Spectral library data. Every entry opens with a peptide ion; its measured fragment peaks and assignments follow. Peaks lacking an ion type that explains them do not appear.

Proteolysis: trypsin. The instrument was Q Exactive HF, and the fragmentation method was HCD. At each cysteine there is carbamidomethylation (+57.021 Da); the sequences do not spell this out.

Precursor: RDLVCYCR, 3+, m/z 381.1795
{86.097, 0.55} (Imm-L/I)
{133.043, 0.50} (Imm-C(cam))
{136.075, 0.22} (Imm-Y)
{175.119, 0.22} (y1)
{272.135, 0.59} (b2)
{318.121, 0.13} (y2-NH3)
{329.622, 0.05} (y4²⁺)
{335.149, 0.29} (y2)
{357.221, 0.20} (a3)
{385.218, 1.00} (b3)
{456.291, 0.27} (a4)
{484.287, 0.49} (b4)
{498.212, 0.61} (y3)
{641.212, 0.12} (y4-NH3)
{658.242, 0.76} (y4)
Match probability: 99%

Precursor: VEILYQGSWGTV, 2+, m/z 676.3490
{101.071, 0.07} (Imm-Q)
{118.086, 0.20} (y1)
{131.081, 0.09} (GT-CO internal)
{136.075, 0.13} (Imm-Y)
{159.076, 0.23} (GT internal)
{159.091, 0.21} (Imm-W)
{199.179, 0.07} (IL-CO internal)
{201.122, 0.41} (a2)
{219.133, 0.26} (y2)
{227.174, 0.10} (IL internal)
{229.118, 1.00} (b2)
{243.134, 0.06} (EI internal)
{249.159, 0.06} (LY-CO internal)
{258.144, 0.16} (y3-H2O)
{274.115, 0.05} (SW internal)
{276.154, 0.05} (y3)
{277.152, 0.10} (LY internal)
{292.128, 0.09} (YQ internal)
{313.126, 0.06} (GSW-H2O internal)
{331.139, 0.07} (GSW internal)
{342.201, 0.59} (b3)
{345.154, 0.07} (WGT internal)
{356.217, 0.10} (EIL internal)
{427.290, 0.08} (a4)
{444.219, 0.17} (y4-H2O)
{455.283, 0.19} (b4)
{462.232, 0.06} (y4)
{588.274, 0.26} (y6-H2O)
{618.351, 0.07} (b5)
{716.336, 0.10} (y7-H2O)
{717.323, 0.06} (y7-NH3)
{734.333, 0.11} (y7)
{872.434, 0.06} (b8-H2O)
{879.390, 0.13} (y8-H2O)
{992.471, 0.11} (y9-H2O)
Match probability: 99%